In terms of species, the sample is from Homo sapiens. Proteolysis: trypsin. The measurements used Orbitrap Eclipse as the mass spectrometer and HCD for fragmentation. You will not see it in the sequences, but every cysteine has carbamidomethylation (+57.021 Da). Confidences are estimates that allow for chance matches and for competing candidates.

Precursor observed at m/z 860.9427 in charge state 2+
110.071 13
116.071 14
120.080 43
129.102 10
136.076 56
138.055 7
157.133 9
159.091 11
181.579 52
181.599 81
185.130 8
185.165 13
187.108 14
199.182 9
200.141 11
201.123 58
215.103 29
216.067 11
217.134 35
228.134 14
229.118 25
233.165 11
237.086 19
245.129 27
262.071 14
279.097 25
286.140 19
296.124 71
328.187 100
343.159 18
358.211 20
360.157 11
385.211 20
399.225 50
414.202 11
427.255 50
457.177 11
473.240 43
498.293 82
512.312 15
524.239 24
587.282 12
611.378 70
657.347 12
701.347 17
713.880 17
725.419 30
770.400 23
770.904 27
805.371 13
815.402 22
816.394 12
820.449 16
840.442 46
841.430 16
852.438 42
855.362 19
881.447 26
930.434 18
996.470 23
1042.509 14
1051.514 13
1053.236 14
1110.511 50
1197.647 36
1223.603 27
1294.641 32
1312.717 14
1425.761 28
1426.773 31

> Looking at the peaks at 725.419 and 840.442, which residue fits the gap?
A residue mass of 115.027, that of aspartate (D), matches the observed gap of 115.023.

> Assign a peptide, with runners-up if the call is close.
VDIVAINDPFIDLNY
Confidence: almost certain

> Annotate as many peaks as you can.
120.080 = imm. F; 136.076 = imm. Y; 157.133 = int(AI-CO); 185.130 = int(AI); 187.108 = a2; 200.141 = int(IN-CO); 201.123 = int(DI-CO); 215.103 = b2; 217.134 = int(PF-CO); 228.134 = int(IN); 229.118 = int(DI); 245.129 = int(PF); 279.097 = y2-NH3; 296.124 = y2; 328.187 = b3; 343.159 = int(IND); 358.211 = int(PFI); 360.157 = int(DPF); 399.225 = int(DIVA); 414.202 = int(AIND); 427.255 = b4; 473.240 = int(DPFI); 498.293 = b5; 524.239 = y4; 611.378 = b6; 725.419 = b7; 840.442 = b8; 852.438 = parent-NH3^2; 881.447 = y7; 996.470 = y8; 1110.511 = y9; 1197.647 = b11; 1223.603 = y10; 1294.641 = y11; 1425.761 = b13; 1426.773 = b13 isotope

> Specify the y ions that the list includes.
y2, y4, y7, y8, y9, y10 and y11.

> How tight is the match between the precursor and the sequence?
m/z (calc) = 860.9433; error = -0.6 ppm.